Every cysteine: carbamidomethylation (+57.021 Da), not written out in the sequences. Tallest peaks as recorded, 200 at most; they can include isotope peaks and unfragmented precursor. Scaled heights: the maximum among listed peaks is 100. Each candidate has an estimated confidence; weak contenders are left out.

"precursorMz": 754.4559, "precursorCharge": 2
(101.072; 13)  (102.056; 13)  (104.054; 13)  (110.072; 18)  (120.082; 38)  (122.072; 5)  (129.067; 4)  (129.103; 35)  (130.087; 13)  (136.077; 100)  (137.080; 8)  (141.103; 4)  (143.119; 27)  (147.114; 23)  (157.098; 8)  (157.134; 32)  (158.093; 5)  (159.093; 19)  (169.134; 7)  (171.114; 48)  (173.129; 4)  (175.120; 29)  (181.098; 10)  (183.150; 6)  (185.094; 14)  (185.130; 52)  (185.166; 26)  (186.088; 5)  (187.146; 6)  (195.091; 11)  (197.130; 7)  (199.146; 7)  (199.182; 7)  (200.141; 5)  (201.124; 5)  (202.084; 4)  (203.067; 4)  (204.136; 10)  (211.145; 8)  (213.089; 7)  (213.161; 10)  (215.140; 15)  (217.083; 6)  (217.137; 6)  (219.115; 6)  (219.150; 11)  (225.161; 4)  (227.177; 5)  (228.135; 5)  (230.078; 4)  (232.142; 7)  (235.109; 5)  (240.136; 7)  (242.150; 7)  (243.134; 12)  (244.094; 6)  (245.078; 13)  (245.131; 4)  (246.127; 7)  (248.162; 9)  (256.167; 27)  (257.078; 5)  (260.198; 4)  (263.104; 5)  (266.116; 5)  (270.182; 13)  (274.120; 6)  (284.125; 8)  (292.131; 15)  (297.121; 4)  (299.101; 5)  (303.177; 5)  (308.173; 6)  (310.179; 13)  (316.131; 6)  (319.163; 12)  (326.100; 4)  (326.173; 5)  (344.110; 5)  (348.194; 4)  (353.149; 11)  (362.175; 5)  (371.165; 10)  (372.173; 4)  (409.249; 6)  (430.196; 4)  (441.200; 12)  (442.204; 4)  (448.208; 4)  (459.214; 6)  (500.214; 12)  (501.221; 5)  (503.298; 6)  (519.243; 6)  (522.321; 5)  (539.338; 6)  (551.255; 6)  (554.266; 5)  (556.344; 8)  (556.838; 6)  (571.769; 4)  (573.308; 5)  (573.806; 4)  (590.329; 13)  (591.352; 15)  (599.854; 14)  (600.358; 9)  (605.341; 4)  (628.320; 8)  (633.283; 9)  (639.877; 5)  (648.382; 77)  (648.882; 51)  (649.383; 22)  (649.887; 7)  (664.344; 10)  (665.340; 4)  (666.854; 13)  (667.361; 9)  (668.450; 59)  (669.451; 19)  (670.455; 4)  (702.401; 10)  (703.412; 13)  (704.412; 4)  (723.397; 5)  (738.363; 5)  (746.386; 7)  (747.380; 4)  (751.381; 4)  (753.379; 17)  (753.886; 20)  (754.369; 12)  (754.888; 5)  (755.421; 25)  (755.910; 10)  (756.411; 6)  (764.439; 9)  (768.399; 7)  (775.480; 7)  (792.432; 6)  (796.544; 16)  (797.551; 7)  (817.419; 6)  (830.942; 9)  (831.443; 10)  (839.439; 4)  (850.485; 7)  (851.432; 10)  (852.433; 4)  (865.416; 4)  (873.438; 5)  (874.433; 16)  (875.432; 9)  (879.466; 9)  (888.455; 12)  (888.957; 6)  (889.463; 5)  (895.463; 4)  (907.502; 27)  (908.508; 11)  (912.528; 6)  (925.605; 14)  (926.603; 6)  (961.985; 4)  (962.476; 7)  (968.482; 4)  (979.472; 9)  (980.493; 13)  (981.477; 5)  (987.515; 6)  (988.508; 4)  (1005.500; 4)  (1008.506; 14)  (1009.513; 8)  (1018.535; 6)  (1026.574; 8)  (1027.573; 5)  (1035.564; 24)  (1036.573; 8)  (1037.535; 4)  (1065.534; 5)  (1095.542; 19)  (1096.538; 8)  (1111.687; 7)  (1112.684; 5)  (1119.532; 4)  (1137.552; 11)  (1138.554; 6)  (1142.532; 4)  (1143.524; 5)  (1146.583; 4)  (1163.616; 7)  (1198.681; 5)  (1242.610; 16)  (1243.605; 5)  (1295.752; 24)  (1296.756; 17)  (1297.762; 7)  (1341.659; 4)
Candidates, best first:
1. IVPSWEKPIIIGR, 99%
Theoretical neutral mass: 1506.8922 Da; Precursor error: +3.3 ppm; Explained intensity: 21%; Protein match: Isocitrate dehydrogenase [NADP] (IDP2, A0A1D8PS79); Position in protein: 123-135
Peak annotations: 102.056 [imm E]; 158.093 [y(1)-NH3+]; 159.093 [imm W]; 175.120 [y(1)+]; 185.166 [a(2)+]; 213.161 [b(2)+]; 232.142 [y(2)+]; 556.344 [y(9)++]; 599.854 [y(10)++]; 600.358 [y(10)++ M+1]; 648.382 [y(11)++]; 648.882 [y(11)++ M+1]; 649.383 [y(11)++ M+2]; 649.887 [y(11)++ M+3]; 668.450 [y(6)+]; 669.451 [y(6)+ M+1]; 670.455 [y(6)+ M+2]; 796.544 [y(7)+]; 797.551 [y(7)+ M+1]; 1295.752 [y(11)+]; 1296.756 [y(11)+ M+1]; 1297.762 [y(11)+ M+2]
Probably mixed in: LAALETDSNPFVTK (2+), giving 147.114 [y(1)+]; 185.130 [b(2)+]; 248.162 [y(2)+]; 256.167 [b(3)+]; 591.352 [y(5)+]; 792.432 [y(7)+]; 1008.506 [y(9)+]; 1137.552 [y(10)+]

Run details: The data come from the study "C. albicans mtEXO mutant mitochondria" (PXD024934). The material is from Candida albicans. Sample details: material: isolated mitochondria; extract: FASP trypsin digest. Protein cleavage by trypsin. Fragmentation was carried out by HCD, with LTQ Orbitrap Elite as the instrument.